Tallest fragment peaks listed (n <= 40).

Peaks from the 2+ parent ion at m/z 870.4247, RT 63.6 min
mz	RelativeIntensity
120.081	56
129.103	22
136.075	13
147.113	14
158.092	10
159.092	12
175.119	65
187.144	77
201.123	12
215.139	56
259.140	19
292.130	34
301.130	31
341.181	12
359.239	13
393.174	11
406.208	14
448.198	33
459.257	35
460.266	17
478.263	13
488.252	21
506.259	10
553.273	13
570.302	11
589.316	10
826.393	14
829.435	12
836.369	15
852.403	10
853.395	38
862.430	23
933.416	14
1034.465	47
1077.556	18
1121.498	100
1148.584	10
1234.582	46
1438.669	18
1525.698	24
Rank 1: TLSGFLSGDSGEEEALK
Probability correct: 0.99
Mods: none
Elemental formula: C74H118N18O30
Bonds covered: 7 of 16
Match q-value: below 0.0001
Source protein: Non-ribosomal peptide synthetase (MXAN_2796, Q1D8L0)
Position in protein: 1517-1533
Species: Myxococcus xanthus
Interpreted peaks:
  1121.498 y11
  187.144 a2
  120.081 immonium F
  215.139 b2
  1034.465 y10
  1234.582 y12
  292.130 int SGF
  1525.698 y15
  129.103 y1-H2O
  488.252 b5-H2O
  1438.669 y14
  147.113 y1
  478.263 a5
  341.181 b4-H2O
  201.123 int LS
  589.316 y5
  506.259 b5

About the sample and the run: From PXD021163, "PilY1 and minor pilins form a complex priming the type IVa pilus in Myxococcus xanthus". Sample origin: Myxococcus xanthus DK 1622. Enzymatic digestion was performed using trypsin. The mass spectrometer was Q Exactive.